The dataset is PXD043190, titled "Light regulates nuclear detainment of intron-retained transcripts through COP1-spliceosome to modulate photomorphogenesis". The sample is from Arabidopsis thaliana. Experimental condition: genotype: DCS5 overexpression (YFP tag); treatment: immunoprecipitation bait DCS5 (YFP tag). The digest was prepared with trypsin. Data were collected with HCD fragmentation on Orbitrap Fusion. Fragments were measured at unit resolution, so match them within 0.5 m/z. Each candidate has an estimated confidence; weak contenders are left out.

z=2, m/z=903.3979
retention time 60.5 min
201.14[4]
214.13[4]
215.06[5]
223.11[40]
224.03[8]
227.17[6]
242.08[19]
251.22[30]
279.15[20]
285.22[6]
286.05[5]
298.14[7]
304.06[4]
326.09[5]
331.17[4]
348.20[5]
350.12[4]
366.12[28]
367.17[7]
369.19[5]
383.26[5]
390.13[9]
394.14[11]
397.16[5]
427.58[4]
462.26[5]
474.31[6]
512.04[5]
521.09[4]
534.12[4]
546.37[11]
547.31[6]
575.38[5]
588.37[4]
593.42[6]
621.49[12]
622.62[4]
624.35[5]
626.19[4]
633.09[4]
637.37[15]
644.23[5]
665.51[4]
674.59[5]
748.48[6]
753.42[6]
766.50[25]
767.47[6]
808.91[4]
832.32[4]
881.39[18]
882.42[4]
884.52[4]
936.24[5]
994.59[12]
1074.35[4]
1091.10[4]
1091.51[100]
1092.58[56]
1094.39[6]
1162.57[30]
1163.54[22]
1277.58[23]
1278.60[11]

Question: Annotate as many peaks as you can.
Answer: 304.06: y2; 474.31: y4; 637.37: y5; 766.50: y6; 881.39: y7; 994.59: y8; 1091.51: y9; 546.37: y9 2+; 1162.57: y10; 1277.58: y11; 251.22: b2; 366.12: b3; 644.23: b5; 748.48: y6-H2O; 348.20: b3-H2O; 626.19: b5-H2O; 223.11: a2; 367.17: b3 isotope; 767.47: y6 isotope; 882.42: y7 isotope; 1092.58: y9 isotope; 1163.54: y10 isotope; 1278.60: y11 isotope

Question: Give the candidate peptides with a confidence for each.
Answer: SYDYDAPLDEYGLER
Match confidence: high